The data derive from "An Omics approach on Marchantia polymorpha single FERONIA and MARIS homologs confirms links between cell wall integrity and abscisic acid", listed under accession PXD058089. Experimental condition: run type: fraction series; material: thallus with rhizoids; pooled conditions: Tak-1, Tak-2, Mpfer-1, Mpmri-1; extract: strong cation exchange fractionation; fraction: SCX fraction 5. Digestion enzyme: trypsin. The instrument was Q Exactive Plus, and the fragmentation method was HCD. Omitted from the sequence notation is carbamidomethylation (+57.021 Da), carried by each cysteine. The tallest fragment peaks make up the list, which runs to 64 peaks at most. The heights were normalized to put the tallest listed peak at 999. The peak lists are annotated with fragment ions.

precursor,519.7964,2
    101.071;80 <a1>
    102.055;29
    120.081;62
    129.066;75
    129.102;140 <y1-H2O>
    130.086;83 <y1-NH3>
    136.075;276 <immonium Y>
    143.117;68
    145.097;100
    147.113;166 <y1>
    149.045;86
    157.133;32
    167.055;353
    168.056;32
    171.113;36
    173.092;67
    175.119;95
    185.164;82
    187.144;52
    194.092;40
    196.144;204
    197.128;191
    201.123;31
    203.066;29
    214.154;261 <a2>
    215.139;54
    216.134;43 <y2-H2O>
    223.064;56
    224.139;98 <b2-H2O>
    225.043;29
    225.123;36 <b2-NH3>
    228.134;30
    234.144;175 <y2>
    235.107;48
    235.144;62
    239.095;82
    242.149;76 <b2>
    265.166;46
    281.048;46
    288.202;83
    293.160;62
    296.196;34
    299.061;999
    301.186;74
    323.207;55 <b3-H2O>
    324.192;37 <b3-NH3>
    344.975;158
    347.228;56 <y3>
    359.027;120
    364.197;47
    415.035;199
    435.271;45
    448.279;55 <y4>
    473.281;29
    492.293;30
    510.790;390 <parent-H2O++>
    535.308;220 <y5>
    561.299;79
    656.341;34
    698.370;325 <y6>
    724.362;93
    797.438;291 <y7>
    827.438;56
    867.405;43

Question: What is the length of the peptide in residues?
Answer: It contains 9 residues.

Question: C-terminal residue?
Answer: Lysine, symbol K.

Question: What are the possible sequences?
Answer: QIVYSTLSK
Posterior probability: 99%